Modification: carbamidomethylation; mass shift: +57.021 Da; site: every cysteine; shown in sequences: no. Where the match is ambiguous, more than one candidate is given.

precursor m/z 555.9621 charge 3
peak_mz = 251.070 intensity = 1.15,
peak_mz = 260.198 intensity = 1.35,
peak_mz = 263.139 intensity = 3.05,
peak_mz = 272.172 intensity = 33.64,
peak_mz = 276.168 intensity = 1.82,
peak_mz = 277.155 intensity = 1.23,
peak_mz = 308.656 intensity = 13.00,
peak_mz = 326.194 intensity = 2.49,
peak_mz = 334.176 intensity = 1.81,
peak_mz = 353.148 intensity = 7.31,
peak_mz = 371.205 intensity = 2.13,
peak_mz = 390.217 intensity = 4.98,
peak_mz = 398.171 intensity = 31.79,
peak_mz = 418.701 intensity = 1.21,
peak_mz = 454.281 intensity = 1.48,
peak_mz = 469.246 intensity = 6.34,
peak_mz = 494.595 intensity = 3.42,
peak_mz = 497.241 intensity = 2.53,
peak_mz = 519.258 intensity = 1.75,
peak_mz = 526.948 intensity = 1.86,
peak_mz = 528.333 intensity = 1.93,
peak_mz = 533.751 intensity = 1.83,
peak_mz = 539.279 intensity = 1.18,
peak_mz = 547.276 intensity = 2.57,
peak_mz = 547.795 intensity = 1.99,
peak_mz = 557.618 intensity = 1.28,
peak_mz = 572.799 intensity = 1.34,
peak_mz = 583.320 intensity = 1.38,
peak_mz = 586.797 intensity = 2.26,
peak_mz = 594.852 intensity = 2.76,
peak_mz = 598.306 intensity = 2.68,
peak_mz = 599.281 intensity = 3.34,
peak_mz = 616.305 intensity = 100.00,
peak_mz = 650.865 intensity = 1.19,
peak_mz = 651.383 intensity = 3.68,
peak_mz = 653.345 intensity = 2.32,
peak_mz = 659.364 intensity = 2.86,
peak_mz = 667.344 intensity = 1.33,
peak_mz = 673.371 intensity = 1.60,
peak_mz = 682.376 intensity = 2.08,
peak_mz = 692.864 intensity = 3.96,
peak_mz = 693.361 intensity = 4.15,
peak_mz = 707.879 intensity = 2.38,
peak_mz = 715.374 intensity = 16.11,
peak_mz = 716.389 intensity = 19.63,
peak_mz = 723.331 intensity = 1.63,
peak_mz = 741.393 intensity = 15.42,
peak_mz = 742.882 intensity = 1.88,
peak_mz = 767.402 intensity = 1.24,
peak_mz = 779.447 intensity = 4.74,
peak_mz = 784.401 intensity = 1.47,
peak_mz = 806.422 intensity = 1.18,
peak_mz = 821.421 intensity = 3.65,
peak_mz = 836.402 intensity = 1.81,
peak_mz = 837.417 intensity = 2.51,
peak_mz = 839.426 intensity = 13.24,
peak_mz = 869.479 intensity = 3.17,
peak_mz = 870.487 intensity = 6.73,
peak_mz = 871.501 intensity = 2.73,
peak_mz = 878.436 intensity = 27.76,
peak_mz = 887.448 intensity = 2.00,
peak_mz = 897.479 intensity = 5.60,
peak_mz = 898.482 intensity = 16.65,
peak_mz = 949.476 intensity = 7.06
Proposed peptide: SFNEGRPVPVEGHLK
Est. probability: 90%
Mods: none; Formula: C74H116N22O22; Calculated monoisotopic mass: 1664.8635 Da; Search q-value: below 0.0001; Species: Myxococcus xanthus; Neutral mass: 1664.864 Da; Order taken from the database: G5-V8, G12-H13, L14-K15
Explained peaks: 260.198 [y2] | 390.217 [y7^2] | 454.281 [y4] | 526.948 [y14^3] | 583.320 [y5] | 594.852 [y11^2] | 650.865 [y12-17^2] | 659.364 [y12^2] | 682.376 [y6] | 707.879 [y13-17^2] | 716.389 [y13^2] | 779.447 [y7] | 887.448 [b8]
Another precursor seems to contribute: YAYVPETNR (2+, m/z 556.77): 398.171 [b3] | 497.241 [b4] | 616.305 [y5] | 715.374 [y6] | 723.331 [b6] | 878.436 [y7] | 949.476 [y8]

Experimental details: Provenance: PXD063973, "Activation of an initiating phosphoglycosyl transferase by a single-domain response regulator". Organism: Myxococcus xanthus DK 1622. Sample details: strain: DK1622 background; material: cells. Enzyme: trypsin. Tandem mass spectra were obtained on Orbitrap Exploris 480 by means of HCD fragmentation.